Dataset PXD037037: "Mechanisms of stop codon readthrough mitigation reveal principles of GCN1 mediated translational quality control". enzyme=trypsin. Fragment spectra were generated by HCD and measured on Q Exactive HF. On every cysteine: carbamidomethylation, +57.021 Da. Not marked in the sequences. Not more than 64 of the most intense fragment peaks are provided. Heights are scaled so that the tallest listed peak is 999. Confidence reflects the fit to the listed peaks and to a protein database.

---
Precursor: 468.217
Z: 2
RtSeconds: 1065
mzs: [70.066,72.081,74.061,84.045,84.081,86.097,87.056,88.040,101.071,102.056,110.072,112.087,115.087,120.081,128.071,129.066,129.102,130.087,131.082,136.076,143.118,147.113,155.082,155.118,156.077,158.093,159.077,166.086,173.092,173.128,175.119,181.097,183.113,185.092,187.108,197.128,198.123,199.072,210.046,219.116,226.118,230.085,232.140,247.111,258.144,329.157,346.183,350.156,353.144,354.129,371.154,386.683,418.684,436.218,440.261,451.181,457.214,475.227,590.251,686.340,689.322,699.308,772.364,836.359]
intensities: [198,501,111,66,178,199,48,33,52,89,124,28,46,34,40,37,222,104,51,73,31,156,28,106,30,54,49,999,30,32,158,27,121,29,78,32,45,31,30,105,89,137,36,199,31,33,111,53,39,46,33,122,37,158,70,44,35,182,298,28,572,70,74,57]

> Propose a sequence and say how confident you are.
VM(ox)VDENGR
ID confidence: 99%

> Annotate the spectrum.
* 689.322 = y6
* 72.081 = immonium V
* 590.251 = b5
* 247.111 = b2
* 475.227 = y4
* 175.119 = y1
* 436.218 = p-CH4SO^2
* 386.683 = y7-CH4SO^2
* 183.113 = b2-CH4SO
* 346.183 = b3
* 219.116 = a2
* 102.056 = immonium E
* 772.364 = y7-CH4SO
* 84.045 = immonium E-H2O
* 836.359 = y7
* 158.093 = y1-NH3
* 87.056 = immonium N
* 418.684 = y7^2
* 232.140 = y2
* 457.214 = y4-H2O
* 329.157 = y3-NH3
* 88.040 = immonium D
* 112.087 = immonium R-NH3